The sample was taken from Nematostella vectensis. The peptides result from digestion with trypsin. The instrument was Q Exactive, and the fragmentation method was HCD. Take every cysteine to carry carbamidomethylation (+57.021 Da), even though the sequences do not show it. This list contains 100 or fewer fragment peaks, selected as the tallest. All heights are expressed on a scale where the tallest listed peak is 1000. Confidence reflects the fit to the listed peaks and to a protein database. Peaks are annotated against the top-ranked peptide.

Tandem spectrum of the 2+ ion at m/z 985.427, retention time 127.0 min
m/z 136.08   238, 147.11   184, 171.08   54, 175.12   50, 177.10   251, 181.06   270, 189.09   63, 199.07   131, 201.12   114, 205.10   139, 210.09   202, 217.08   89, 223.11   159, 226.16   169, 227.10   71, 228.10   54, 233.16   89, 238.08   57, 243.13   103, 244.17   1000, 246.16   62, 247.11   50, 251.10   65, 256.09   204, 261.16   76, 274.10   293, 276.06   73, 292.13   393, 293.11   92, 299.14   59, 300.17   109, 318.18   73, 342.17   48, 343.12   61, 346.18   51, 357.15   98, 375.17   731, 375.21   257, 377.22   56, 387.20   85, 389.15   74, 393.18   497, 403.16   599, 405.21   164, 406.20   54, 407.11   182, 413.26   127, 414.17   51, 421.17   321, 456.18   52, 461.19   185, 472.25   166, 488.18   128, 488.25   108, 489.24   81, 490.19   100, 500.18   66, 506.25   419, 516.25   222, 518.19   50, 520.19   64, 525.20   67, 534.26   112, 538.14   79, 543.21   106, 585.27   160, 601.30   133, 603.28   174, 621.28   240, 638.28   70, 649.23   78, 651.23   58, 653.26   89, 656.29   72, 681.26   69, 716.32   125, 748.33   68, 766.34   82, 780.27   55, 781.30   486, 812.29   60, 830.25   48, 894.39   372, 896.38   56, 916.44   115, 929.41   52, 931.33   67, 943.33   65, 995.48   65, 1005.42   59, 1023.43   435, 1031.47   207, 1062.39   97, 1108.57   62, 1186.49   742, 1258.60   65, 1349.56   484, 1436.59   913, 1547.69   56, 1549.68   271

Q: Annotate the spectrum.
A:
mz,ion
136.08,immonium Y
147.11,y1
177.10,GF-CO internal
189.09,a2
199.07,b2-H2O
201.12,LS internal
205.10,GF internal
217.08,b2
223.11,SY-CO internal
226.16,y2-H2O
233.16,FL-CO internal
243.13,EI internal
244.17,y2
251.10,SY internal
256.09,b3-H2O
261.16,FL internal
274.10,b3
276.06,CD internal
292.13,SGF internal
318.18,GFL internal
375.21,y3
389.15,ICD internal
393.18,a4
403.16,b4-H2O
405.21,SGFL internal
407.11,CDM internal
414.17,SYY internal
421.17,b4
456.18,YYE internal
506.25,y4
516.25,b5-H2O
518.19,EICD internal
520.19,ICDM internal
534.26,b5
538.14,CDMM internal
543.21,SYYE internal
603.28,b6-H2O
621.28,y5
766.34,b7-H2O
781.30,y6
894.39,y7
929.41,b8-H2O
1005.42,y8-H2O
1023.43,y8
1186.49,y9
1436.59,y11
1549.68,y12

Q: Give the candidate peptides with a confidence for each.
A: ESGFLSYYEICDMMPK, probability 0.99

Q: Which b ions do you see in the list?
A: b2, b3, b4 and b5.

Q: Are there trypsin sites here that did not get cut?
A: No missed sites.